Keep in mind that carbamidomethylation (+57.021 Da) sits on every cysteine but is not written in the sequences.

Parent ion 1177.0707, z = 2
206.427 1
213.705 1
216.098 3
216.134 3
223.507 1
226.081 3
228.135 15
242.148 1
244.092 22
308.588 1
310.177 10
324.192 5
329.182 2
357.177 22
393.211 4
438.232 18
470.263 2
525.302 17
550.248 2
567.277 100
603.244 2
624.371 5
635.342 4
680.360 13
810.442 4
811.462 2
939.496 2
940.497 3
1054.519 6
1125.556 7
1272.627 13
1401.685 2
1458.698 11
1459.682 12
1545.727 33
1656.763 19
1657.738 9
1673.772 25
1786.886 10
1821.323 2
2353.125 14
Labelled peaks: 310.177 [y2], 525.302 [y4], 624.371 [y5], 810.442 [y6], 939.496 [y7], 1054.519 [y8], 1125.556 [y9], 1272.627 [y10], 1401.685 [y11], 1458.698 [y12], 1545.727 [y13], 1673.772 [y14], 1786.886 [y15], 324.192 [b3], 438.232 [b4], 567.277 [b5], 680.360 [b6], 1656.763 [y14-NH3], 550.248 [b5-NH3], 2353.125 [precursor], 216.098 [int(QS)], 216.134 [int(SK)], 226.081 [int(NE-H2O)], 228.135 [int(LN)], 242.148 [int(IQ)], 244.092 [int(NE)], 329.182 [int(IQS)], 357.177 [int(LNE)], 470.263 [int(LNEI)]
Possible sequences: {"[-17.0265]-QVLNEIQSGEFADEWVSKYK": "99%"}
Modified residues: cyclisation to pyroglutamate on the N-terminus; Molecular formula: C107H157N25O35; Calculated monoisotopic mass: 2352.1274 Da; Explained intensity: 90%; Backbone bonds with an ion: 15 of 19; Precursor neutral mass: 2352.127 Da; Order not shown by the fragments: Q1-L3, S17-K18, Y19-K20

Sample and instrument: The sample material stems from Nitrososphaera viennensis EN76. The sample: strain: EN76; material: cells; treatment: copper limitation (TETA chelator); time: 13 days; extract: TRIzol protein extract. Enzyme used for proteolysis: trypsin. Instrument: Q Exactive Plus. The peak lists were processed by MaxQuant, which moves fragments of known charge to their 1+ m/z.